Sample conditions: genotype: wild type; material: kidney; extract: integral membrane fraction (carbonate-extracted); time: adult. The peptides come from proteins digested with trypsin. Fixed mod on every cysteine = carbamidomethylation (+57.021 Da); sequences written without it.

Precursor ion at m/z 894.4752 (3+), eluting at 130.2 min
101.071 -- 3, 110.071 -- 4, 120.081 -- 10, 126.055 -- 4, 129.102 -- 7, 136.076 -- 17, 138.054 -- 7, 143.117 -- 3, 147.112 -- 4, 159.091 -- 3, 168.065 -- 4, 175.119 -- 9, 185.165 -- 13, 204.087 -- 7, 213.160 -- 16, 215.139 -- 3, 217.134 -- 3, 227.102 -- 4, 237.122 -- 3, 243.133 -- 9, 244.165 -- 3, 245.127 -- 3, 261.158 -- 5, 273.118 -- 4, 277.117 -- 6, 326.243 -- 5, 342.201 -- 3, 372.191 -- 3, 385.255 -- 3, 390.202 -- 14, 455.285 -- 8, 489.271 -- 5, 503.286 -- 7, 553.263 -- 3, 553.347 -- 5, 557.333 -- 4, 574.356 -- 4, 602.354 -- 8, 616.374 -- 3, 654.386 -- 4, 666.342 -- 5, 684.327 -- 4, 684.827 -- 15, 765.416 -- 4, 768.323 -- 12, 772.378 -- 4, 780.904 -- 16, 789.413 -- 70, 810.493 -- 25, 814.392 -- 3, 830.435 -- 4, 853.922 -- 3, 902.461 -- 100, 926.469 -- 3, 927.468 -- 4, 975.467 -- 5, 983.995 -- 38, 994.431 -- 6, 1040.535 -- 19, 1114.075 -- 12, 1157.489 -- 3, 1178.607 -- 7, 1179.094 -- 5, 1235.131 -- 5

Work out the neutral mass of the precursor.
Result 2680.404 Da; calc: (m/z − 1.00728) × 3.

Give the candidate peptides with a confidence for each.
#1 LVLEFLYPEPPCGQIDTRPAPLR (confidence 0.99)

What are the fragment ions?
902.461 -> y16++ | 789.413 -> y14++ | 983.995 -> y17++ | 810.493 -> y7 | 1040.535 -> y18++ | 136.076 -> imm Y | 213.160 -> b2 | 780.904 -> y14-NH3++ | 390.202 -> int(LEF) | 185.165 -> a2 | 1114.075 -> y19++ | 120.081 -> imm F | 175.119 -> y1 | 243.133 -> int(LE) | 602.354 -> b5 | 455.285 -> b4 | 503.286 -> int(LEFL) | 277.117 -> int(EF) | 261.158 -> int(FL) | 326.243 -> b3 | 1235.131 -> y21++ | 489.271 -> int(VLEF) | 553.347 -> y5 | 227.102 -> int(PE) | 574.356 -> a5 | 101.071 -> imm Q | 385.255 -> y3 | 553.263 -> int(EFLY) | 342.201 -> int(VLE) | 372.191 -> int(LEF-H2O) | 215.139 -> int(LE-CO)

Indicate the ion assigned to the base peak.
That peak, m/z 902.461, is y16++: the last 16 residues (PEPPCGQIDTRPAPLR), charge 2+.

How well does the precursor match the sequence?
With a calculated m/z of 894.4755, the error comes to -0.3 ppm.

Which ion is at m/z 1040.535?
m/z 1040.535, ion y18++, the last 18 residues (LYPEPPCGQIDTRPAPLR), charge 2+.

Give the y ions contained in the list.
y1, y3, y5, y7, y14, y16, y17, y18, y19 and y21.